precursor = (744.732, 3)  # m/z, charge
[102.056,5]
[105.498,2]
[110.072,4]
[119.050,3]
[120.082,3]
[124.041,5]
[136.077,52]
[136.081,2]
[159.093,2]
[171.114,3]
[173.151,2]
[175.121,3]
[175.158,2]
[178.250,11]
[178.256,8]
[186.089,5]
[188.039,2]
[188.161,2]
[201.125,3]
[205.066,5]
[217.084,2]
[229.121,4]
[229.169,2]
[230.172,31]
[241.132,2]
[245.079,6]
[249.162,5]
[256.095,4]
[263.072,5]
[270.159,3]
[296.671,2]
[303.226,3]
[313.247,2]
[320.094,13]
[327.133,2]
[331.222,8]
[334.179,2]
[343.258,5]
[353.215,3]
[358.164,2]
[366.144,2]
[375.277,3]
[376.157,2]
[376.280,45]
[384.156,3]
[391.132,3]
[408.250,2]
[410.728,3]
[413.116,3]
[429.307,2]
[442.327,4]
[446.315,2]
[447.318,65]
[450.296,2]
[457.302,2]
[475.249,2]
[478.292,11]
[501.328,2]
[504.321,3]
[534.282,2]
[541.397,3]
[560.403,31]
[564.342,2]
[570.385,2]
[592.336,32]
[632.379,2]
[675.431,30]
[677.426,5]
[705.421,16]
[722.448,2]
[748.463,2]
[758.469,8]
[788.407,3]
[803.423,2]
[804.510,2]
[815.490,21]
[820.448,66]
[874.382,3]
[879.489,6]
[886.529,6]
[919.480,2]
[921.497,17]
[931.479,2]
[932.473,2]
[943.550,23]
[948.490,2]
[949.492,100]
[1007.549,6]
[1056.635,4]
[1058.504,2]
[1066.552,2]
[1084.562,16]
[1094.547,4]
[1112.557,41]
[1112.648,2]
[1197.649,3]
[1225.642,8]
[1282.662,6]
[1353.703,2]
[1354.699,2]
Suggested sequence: [TMT6plex]-TFNLDEYLGAGM[Oxidation]DLAK[TMT6plex]
Assignment confidence: almost certain, 99%
Alternatives: none
Modifications: a TMT 6/10/11-plex tag on the N-terminus, oxidation on M12 and a TMT 6/10/11-plex tag on K16
Formula: C94[13C]8H160N20[15N]2O31S
Source protein: Glucosamine-6-phosphate deaminase (Dhaf_1549, B8FP74)
Residues: 63-78
Species: Desulfitobacterium hafniense
Observed mass: 2231.174 Da
Fragment assignments:
102.056	immonium E
120.082	immonium F
136.077	immonium Y
171.114	LG internal
186.089	GAG internal
201.125	LD-CO internal
205.066	GM[Oxidation] internal
217.084	DE-CO internal
229.121	LD internal
230.172	cleaved tag
245.079	DE internal
263.072	M[Oxidation]D internal
303.226	a1
320.094	GM[Oxidation]D internal
331.222	b1
334.179	YLG internal
358.164	LDE internal
376.157	M[Oxidation]DL internal
376.280	y1
391.132	AGM[Oxidation]D internal
429.307	y2-H2O
447.318	y2
450.296	a2
478.292	b2
560.403	y3
564.342	a3
592.336	b3
675.431	y4
677.426	a4
705.421	b4
758.469	y5-CH4SO
803.423	b5-NH3
815.490	y6-CH4SO
820.448	b5
879.489	y6
886.529	y7-CH4SO
921.497	a6
931.479	b6-H2O
932.473	b6-NH3
943.550	y8-CH4SO
949.492	b6
1007.549	y8
1056.635	y9-CH4SO
1084.562	a7
1094.547	b7-H2O
1112.557	b7
1197.649	a8
1225.642	b8
1282.662	b9
1353.703	b10
1354.699	b10 iso1

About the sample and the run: Source species: Desulfitobacterium hafniense DCB-2. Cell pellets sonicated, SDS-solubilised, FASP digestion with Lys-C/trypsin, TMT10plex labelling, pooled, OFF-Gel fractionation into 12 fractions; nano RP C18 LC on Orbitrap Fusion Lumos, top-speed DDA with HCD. Digested with trypsin. Peptides were fragmented with HCD and the spectra were recorded on Orbitrap Fusion Lumos.